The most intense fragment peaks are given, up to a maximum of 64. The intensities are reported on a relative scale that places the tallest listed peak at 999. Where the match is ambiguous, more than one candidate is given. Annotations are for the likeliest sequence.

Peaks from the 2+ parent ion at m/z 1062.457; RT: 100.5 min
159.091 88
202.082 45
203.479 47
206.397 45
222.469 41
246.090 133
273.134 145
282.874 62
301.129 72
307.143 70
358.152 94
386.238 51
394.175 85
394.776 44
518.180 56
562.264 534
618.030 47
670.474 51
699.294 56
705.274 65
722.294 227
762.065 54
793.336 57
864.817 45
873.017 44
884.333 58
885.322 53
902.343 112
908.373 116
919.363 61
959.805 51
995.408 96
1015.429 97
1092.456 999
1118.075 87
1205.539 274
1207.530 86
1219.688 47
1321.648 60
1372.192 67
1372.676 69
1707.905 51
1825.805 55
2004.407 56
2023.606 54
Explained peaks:
307.143  y(2)
394.175  y(3)
562.264  y(5)
722.294  y(6)
908.373  y(7)
995.408  y(8)
1092.456  y(9)
1205.539  y(10)
301.129  b(2)
358.152  b(3)
518.180  b(4)
919.363  b(8)
705.274  y(6)-17
902.343  b(8)-17
1015.429  b(9)-17
273.134  a(2)
202.082  internal SN
699.294  internal PSWC(cam)PA
159.091  W immonium
Suggested sequence: NWGC(cam)SNTVIPSWC(cam)PASC(cam)K
Confidence: confident
Runners-up: none
Molecular formula: C90H134N26O28S3
Explained intensity: 68%
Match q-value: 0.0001
Measured neutral mass: 2122.899 Da
Order not fixed by the main ion series: N1-W2, S5-V8, P14-A15, C17-K18

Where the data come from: Sample origin: Sparus aurata. Recorded for this sample: material: skin mucus; treatment: hypoxia. The proteins were cleaved with trypsin. Instrument of acquisition: Q Exactive.